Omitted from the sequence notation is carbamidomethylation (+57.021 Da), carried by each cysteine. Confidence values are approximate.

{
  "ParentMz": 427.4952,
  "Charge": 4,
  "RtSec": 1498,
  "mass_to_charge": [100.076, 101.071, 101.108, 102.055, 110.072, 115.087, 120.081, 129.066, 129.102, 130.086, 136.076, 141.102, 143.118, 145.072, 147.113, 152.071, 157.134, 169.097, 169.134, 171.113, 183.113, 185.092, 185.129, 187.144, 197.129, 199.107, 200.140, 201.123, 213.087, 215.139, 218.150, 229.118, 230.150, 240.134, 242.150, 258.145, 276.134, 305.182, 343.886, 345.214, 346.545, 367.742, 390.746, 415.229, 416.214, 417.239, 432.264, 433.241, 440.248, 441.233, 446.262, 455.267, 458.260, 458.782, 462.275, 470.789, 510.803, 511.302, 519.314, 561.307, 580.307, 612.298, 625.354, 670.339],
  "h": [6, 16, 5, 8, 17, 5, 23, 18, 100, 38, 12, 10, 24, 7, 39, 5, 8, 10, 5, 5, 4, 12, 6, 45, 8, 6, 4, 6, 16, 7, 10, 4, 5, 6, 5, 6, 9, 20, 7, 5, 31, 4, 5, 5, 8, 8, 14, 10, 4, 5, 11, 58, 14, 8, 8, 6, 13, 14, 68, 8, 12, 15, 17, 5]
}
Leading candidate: KTLDPDPAIRRPAEK (very likely, 90%)
Elemental formula: C74H127N23O23; Calculated monoisotopic mass: 1705.9475 Da; Bonds covered: 5 of 14; Source protein: Exportin-2 (Cse1l, Q9ERK4); Taxon: Mus musculus; Neutral mass: 1705.952 Da; Order not fixed by the main ion series: K1-T2, L3-D4, P5-D6, A8-E14
Marked peaks:
  129.102 y(1)-H2O
  519.314 y(9)^2
  147.113 y(1)
  130.086 y(1)-NH3
  346.545 y(9)^3
  625.354 y(11)^2
  511.302 y(9)-NH3^2 13C
  458.260 b(4)
  510.803 y(9)-NH3^2
  462.275 y(8)-NH3^2
  102.055 immonium E
  417.239 y(11)^3
  470.789 y(8)^2
  258.145 y(2)-H2O
  101.108 a(1)
  670.339 b(6)
  230.150 b(2)
  441.233 b(4)-NH3
  440.248 b(4)-H2O

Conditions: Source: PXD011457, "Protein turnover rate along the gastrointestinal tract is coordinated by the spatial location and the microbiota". The sample derives from Mus musculus. Sample conditions: fraction: SAX fraction pH 11. Proteolysis was carried out with trypsin. Tandem mass spectra were obtained by HCD.